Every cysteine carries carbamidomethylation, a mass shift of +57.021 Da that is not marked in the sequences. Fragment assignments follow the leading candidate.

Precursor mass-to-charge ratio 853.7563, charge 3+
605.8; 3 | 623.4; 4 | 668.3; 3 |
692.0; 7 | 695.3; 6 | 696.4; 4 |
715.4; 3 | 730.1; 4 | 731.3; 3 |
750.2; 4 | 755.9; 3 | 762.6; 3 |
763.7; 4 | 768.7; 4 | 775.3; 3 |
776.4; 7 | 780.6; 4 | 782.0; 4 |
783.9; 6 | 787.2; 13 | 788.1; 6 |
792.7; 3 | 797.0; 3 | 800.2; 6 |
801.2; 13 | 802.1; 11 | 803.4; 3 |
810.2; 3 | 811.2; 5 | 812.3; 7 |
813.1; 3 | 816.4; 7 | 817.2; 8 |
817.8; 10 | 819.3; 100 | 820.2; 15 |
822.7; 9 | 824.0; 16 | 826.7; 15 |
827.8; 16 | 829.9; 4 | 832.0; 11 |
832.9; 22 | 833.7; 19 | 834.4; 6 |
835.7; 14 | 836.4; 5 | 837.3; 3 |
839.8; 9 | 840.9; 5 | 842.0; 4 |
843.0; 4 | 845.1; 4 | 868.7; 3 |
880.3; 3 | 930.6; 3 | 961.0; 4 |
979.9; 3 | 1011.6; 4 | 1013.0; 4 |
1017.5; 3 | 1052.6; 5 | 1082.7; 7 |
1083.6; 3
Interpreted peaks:
668.3 y6
1011.6 y9
787.2 y21 3+
Candidate sequences:
#1 ISGHLDQEPSLHYADLDHSVLGR | 0.90
Mods: none
Bonds covered: 3 of 22
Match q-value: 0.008
Observed mass: 2558.247 Da
Order taken from the database: I1-S2, G3-A14, D15-D17, H18-R23

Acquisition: Peptides were generated by digestion with trypsin. The experiment used CID for fragmentation. Expect fragment mass errors of up to 0.5 m/z.